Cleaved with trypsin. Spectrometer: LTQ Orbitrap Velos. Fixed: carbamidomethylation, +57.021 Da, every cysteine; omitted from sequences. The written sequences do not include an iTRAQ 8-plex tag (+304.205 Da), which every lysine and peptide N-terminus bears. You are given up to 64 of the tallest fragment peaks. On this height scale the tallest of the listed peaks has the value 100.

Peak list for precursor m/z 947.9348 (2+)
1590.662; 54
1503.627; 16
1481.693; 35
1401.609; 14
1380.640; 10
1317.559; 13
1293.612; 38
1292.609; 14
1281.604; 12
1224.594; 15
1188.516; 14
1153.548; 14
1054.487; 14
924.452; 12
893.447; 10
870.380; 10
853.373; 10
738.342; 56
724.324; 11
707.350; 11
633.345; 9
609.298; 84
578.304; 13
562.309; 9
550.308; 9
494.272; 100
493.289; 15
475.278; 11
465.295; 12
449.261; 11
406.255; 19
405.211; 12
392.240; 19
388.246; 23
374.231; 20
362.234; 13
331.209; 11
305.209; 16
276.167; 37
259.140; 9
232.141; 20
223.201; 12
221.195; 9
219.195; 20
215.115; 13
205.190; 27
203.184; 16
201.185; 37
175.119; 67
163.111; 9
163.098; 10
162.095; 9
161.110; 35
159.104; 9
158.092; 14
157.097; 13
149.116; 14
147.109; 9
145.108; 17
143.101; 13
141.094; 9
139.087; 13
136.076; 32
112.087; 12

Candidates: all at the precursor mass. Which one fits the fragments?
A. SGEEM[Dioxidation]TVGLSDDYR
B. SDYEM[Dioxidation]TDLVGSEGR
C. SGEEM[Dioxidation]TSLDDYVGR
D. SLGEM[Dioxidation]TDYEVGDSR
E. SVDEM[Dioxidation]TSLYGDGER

SGEEM[Dioxidation]TSLDDYVGR, option C. b and y ion matches: 10 for A, 4 for B, 16 for C, 3 for D and 3 for E.

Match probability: 0.90
Labelled peaks:
- y1 +R, 175.119
- y2 +G, 232.141
- y3 +V, 331.209
- y4 +Y, 494.272
- y5 +D, 609.298
- y6 +D, 724.324
- y8 +SL, 924.452
- y10 +M[Dioxidation]T, 1188.516
- y11 +E, 1317.559
- y13 +GE, 1503.627
- b1 +S, 392.240
- b2 +G, 449.261
- b3 +E, 578.304
- b4 +E, 707.350
- b5 +M[Dioxidation], 870.380
- b10, 1401.609
- y1-NH3, 158.092
- y2-NH3, 215.115
- b8-H2O, 1153.548
- a3, 550.308
- immonium R-NH3, 112.087
- immonium Y, 136.076